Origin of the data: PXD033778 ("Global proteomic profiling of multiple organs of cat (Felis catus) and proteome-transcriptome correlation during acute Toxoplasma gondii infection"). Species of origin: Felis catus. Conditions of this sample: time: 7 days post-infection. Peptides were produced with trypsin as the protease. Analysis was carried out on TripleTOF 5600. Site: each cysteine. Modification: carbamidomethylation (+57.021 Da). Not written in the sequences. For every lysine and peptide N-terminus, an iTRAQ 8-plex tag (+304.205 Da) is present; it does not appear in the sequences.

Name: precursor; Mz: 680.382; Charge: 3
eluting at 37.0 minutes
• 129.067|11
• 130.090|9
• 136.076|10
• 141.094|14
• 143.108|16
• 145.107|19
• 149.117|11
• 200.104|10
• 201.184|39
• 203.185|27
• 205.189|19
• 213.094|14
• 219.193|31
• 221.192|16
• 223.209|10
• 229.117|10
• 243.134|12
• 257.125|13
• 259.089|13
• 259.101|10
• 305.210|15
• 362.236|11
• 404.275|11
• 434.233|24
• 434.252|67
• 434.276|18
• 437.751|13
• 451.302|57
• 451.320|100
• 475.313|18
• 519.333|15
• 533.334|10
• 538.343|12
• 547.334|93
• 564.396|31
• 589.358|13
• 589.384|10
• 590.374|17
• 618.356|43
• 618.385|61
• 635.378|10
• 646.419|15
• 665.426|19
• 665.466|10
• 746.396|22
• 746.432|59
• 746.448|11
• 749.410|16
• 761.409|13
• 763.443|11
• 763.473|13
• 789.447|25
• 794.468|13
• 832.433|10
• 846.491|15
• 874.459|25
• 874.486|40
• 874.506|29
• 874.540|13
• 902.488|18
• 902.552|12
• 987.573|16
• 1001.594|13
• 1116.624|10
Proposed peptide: ELAQQIEEETIK - confident
PTMs: only the fixed ones; Share of listed intensity explained: 38%; Cleavages seen: 9 of 11; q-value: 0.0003; Residues the ladder does not order: E8-T10
Peak identities: {"y1": 451.320, "b2": 547.334, "b1": 434.252, "b3": 618.385, "b4": 746.432, "b5": 874.486, "y2": 564.396, "a3": 590.374, "b6": 987.573, "intact tag": 305.210, "a5": 846.491, "b7": 1116.624}